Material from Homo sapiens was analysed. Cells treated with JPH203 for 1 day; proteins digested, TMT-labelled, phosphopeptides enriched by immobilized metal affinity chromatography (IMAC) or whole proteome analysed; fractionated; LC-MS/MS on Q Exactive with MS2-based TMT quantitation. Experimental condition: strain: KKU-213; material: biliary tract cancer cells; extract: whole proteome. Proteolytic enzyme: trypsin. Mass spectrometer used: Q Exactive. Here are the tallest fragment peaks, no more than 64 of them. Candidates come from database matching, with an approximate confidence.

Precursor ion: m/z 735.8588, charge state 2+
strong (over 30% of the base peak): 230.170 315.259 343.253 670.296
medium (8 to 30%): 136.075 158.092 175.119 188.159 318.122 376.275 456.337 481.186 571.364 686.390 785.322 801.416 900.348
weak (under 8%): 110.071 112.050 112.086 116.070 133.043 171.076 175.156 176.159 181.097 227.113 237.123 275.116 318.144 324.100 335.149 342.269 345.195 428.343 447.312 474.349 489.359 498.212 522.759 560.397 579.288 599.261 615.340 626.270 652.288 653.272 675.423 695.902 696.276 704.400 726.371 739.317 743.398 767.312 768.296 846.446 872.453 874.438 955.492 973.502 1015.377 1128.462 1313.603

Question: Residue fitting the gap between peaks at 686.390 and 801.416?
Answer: The spacing of 115.026 matches asparagine (N) with deamidation, whose residue mass is 115.027.

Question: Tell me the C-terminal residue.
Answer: Arginine (R)

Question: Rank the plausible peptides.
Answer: [TMT6plex]-IIN[Deamidated]DN[Deamidated]ATYC[Carbamidomethyl]R
Reliability: 99%

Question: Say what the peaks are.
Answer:
112.086: immonium R-NH3
133.043: immonium C(cam)
136.075: immonium Y
158.092: y1-NH3
175.119: y1
230.170: tag ion
315.259: a1
318.122: y2-NH3
324.100: int(YC[Carbamidomethyl])
335.149: y2
343.253: b1
428.343: a2
456.337: b2
481.186: y3-NH3
498.212: y3
571.364: b3
599.261: y4
652.288: y5-H2O
653.272: y5-NH3
670.296: y5
686.390: b4
767.312: y6-H2O
768.296: y6-NH3
785.322: y6
801.416: b5
872.453: b6
900.348: y7
955.492: b7-H2O
973.502: b7
1015.377: y8
1128.462: y9

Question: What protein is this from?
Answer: Nucleolar protein 56 (NOP56, O00567), residues 203 to 212.